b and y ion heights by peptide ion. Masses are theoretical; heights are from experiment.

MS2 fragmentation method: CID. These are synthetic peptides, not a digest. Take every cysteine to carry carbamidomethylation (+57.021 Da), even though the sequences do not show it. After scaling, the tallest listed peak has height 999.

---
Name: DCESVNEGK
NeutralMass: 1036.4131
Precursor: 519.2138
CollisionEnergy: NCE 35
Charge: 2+
productMz: [204.134,273.648,276.065,333.177,381.685,405.107,447.220,461.700,492.139,546.288,591.208,633.320,705.251,762.363,834.293,891.315]
ab: [120,20,430,120,40,310,509,100,260,230,100,749,90,999,140,60]
assignment: ["y2","y5²⁺","b2","y3","y7²⁺","b3","y4","y8²⁺","b4","y5","b5","y6","b6","y7","b7","b8"]

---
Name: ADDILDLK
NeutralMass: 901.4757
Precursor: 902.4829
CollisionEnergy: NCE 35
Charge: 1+
productMz: [260.197,302.098,375.224,415.182,488.308,528.266,601.392,643.293,716.419,756.377,831.446]
ab: [65,119,228,293,239,326,684,782,999,489,22]
assignment: ["y2","b3","y3","b4","y4","b5","y5","b6","y6","b7","y7"]

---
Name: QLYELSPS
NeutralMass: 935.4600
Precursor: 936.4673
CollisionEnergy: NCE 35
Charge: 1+
productMz: [405.213,532.261,534.256,647.340,695.325,734.372,831.425]
ab: [30,30,90,270,50,999,20]
assignment: ["b3","y5","b4","b5","y6","b6","b7"]